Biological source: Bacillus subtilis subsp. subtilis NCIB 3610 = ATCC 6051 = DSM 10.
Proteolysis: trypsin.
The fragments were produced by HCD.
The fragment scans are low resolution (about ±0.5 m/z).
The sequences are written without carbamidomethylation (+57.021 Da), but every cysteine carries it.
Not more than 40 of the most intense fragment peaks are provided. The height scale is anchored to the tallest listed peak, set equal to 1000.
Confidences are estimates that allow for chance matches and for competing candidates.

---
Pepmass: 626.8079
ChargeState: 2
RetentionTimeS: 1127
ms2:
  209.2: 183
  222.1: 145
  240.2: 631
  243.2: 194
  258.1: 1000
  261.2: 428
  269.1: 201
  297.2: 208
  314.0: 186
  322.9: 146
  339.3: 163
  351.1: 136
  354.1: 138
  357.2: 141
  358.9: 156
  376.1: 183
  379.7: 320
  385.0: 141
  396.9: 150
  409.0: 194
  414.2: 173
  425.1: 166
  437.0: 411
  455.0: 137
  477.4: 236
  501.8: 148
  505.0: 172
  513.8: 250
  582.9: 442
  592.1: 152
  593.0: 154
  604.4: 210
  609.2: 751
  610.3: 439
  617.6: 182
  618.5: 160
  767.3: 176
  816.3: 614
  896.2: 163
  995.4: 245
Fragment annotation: 261.2 y2, 376.1 y3, 505.0 y4, 604.4 y5, 767.3 y6, 896.2 y7, 995.4 y8, 258.1 b2, 357.2 b3, 243.2 y2-18, 240.2 b2-18, 339.3 b3-18, 617.6 precursor-18^2+
Leading candidate: EKVEYVEDNK [near certain]
Mods: none
Formula: C54H85N13O21
Calculated mass: 1251.5983 Da
Backbone bonds with an ion: 7 of 9
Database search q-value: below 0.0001
Protein: Penicillin-binding protein H (pbpH, Q796K8)
Taxon: Bacillus subtilis
Stretches of unproven order: E1-K2, N9-K10